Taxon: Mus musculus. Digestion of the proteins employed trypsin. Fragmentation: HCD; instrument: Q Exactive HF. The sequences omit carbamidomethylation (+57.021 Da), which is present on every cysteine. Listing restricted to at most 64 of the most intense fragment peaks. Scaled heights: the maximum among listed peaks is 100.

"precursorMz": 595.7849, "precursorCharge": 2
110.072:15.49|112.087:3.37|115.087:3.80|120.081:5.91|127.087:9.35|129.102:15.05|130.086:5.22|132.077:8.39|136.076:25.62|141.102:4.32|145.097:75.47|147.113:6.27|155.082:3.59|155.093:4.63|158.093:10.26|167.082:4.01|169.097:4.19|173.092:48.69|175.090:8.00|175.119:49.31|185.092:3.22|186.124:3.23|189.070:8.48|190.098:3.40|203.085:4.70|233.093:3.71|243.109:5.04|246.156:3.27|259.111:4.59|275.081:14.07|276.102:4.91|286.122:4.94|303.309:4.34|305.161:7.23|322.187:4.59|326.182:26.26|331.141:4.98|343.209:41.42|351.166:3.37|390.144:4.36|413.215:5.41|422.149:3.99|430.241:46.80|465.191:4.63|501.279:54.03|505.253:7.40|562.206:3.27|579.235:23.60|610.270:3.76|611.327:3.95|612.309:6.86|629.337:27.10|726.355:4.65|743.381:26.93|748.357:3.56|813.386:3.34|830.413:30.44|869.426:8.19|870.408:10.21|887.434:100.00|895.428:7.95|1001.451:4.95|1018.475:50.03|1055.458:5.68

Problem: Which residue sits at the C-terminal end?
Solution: R = arginine.

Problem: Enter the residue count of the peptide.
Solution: The peptide is 12 residues long.

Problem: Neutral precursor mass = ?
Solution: Neutral mass: 1189.555 Da; formula: (m/z − 1.00728) × 2.

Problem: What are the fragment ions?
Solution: y1 +R at 175.119; y2 +A at 246.156; y3 +P at 343.209; y4 +S at 430.241; y5 +A at 501.279; y6 +Q at 629.337; y7 +N at 743.381; y8 +S at 830.413; y9 +G at 887.434; y10 +M at 1018.475; b2 +TA at 173.092; y1-17 at 158.093; y3-17 at 326.182; y4-17 at 413.215; y6-18 at 611.327; y6-17 at 612.309; y7-17 at 726.355; y8-17 at 813.386; y9-18 at 869.426; y9-17 at 870.408; y10-17 at 1001.451; b2-18 at 155.082; b3-18 at 286.122; a2 at 145.097; internal PA-28 at 141.102; internal SP-18 at 167.082; internal PA at 169.097; internal AM-28 at 175.090; internal SP at 185.092; internal MG at 189.070; internal AM at 203.085; internal NQ at 243.109; internal MGS at 276.102; internal MGSN at 390.144; imm(R-17) at 112.087

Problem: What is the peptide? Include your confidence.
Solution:
  TAMGSNQASPAR	99%

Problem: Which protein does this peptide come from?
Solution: Protein Niban 1 (Niban1, Q3UW53), residues 587 to 598.

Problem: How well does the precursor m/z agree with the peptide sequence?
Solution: m/z calculated: 595.7828. Resulting error: +3.6 ppm.

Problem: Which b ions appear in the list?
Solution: b2.